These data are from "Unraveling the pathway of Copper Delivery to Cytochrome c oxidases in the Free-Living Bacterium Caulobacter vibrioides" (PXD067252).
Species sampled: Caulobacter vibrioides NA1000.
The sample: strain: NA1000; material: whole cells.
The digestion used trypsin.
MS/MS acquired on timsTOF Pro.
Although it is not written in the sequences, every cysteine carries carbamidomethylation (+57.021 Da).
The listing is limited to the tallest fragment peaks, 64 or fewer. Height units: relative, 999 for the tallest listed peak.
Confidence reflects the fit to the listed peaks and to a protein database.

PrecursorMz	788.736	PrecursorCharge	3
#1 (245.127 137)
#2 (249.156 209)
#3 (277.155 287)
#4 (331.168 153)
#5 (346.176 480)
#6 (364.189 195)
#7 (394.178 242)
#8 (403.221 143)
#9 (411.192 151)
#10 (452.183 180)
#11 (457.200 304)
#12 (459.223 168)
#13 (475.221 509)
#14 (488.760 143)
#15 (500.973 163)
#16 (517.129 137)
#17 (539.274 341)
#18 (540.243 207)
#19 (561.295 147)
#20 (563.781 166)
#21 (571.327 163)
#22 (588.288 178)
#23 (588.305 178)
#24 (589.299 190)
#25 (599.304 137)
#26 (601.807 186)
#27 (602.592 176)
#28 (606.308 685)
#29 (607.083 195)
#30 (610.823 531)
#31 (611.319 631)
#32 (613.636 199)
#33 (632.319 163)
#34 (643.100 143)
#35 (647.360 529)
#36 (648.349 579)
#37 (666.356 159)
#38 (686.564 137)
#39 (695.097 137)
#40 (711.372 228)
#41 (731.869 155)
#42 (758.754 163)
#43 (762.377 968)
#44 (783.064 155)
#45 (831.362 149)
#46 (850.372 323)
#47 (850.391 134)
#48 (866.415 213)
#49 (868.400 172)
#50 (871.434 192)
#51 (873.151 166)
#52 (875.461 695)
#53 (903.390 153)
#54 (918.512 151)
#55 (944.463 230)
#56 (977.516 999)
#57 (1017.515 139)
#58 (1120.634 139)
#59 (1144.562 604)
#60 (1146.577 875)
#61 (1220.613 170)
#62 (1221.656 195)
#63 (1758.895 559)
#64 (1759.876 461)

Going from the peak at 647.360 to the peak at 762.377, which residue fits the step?
With a residue mass of 115.027, aspartate (D) matches the gap of 115.017.

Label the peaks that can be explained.
647.360 y5, 762.377 y6 +D, 875.461 y7 +I, 488.760 y8^2 +T, 1220.613 y10 +PF, 610.823 y10^2, 731.869 y12^2 +NQ, 1758.895 y15 +PQA, 944.463 y16^2 +E, 277.155 b2 +LY, 364.189 b3 +S, 606.308 b5 +IE, 1144.562 b10, 601.807 y10-18^2, 871.434 y15-17^2, 346.176 b3-18, 588.305 b5-18, 249.156 a2, 783.064 parent-17^3, 611.319 y10^2 M+1

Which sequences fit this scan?
LYSIEPQANQPFTIDPVEFR (99%)

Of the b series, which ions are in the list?
b2, b3, b5 and b10.